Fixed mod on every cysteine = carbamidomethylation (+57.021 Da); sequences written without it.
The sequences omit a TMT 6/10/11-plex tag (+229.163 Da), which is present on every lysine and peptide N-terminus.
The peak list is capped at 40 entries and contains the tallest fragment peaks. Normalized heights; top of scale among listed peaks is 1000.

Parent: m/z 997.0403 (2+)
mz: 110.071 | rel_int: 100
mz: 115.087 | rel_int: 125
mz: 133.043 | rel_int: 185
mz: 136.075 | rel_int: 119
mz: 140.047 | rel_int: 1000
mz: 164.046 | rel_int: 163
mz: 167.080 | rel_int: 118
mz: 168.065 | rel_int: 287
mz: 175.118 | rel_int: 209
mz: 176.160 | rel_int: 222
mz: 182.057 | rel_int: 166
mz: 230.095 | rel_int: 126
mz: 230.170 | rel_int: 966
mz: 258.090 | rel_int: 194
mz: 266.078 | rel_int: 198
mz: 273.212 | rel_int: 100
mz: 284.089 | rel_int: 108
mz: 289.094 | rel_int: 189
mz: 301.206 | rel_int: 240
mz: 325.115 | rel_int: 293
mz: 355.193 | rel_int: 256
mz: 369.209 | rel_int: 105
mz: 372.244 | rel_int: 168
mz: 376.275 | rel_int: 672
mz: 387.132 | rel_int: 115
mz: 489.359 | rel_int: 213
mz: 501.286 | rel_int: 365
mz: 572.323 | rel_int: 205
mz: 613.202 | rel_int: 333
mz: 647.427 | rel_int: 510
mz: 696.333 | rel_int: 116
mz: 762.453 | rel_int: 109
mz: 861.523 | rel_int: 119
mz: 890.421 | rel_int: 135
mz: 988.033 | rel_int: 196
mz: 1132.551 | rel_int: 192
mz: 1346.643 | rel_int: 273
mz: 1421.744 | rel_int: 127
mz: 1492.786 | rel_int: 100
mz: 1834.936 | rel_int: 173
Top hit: AAEACGTLEVDSALK
Estimated probability: 99%
Theoretical neutral mass: 1992.0603 Da
Error: +2.9 ppm
Explained intensity: 53%
Bond coverage: 10 of 14
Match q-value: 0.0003
Protein: Talin (NEMVEDRAFT_v1g159935, A7RL15)
Observed mass: 1992.066 Da
Order not fixed by the main ion series: C5-T7, L8-E9, S12-A13
Peaks accounted for:
mz: 110.071 | rel_int: 100 | ion: none
mz: 115.087 | rel_int: 125 | ion: none
mz: 133.043 | rel_int: 185 | ion: immonium C(cam)
mz: 136.075 | rel_int: 119 | ion: none
mz: 140.047 | rel_int: 1000 | ion: none
mz: 164.046 | rel_int: 163 | ion: none
mz: 167.080 | rel_int: 118 | ion: none
mz: 168.065 | rel_int: 287 | ion: none
mz: 175.118 | rel_int: 209 | ion: none
mz: 176.160 | rel_int: 222 | ion: none
mz: 182.057 | rel_int: 166 | ion: none
mz: 230.095 | rel_int: 126 | ion: none
mz: 230.170 | rel_int: 966 | ion: intact tag
mz: 258.090 | rel_int: 194 | ion: none
mz: 266.078 | rel_int: 198 | ion: none
mz: 273.212 | rel_int: 100 | ion: a1
mz: 284.089 | rel_int: 108 | ion: none
mz: 289.094 | rel_int: 189 | ion: int ACG
mz: 301.206 | rel_int: 240 | ion: b1
mz: 325.115 | rel_int: 293 | ion: none
mz: 355.193 | rel_int: 256 | ion: none
mz: 369.209 | rel_int: 105 | ion: none
mz: 372.244 | rel_int: 168 | ion: b2
mz: 376.275 | rel_int: 672 | ion: y1
mz: 387.132 | rel_int: 115 | ion: none
mz: 489.359 | rel_int: 213 | ion: y2
mz: 501.286 | rel_int: 365 | ion: b3
mz: 572.323 | rel_int: 205 | ion: b4
mz: 613.202 | rel_int: 333 | ion: none
mz: 647.427 | rel_int: 510 | ion: y4
mz: 696.333 | rel_int: 116 | ion: none
mz: 762.453 | rel_int: 109 | ion: y5
mz: 861.523 | rel_int: 119 | ion: y6
mz: 890.421 | rel_int: 135 | ion: b7
mz: 988.033 | rel_int: 196 | ion: precursor-H2O²⁺
mz: 1132.551 | rel_int: 192 | ion: b9
mz: 1346.643 | rel_int: 273 | ion: b11
mz: 1421.744 | rel_int: 127 | ion: y11
mz: 1492.786 | rel_int: 100 | ion: y12
mz: 1834.936 | rel_int: 173 | ion: none

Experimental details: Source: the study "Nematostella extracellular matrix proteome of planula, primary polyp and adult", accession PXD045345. The analysed material came from Nematostella vectensis. Sample details: material: decellularized mesoglea (extracellular matrix). Proteins were cut into peptides with trypsin. Analysis was carried out on Q Exactive.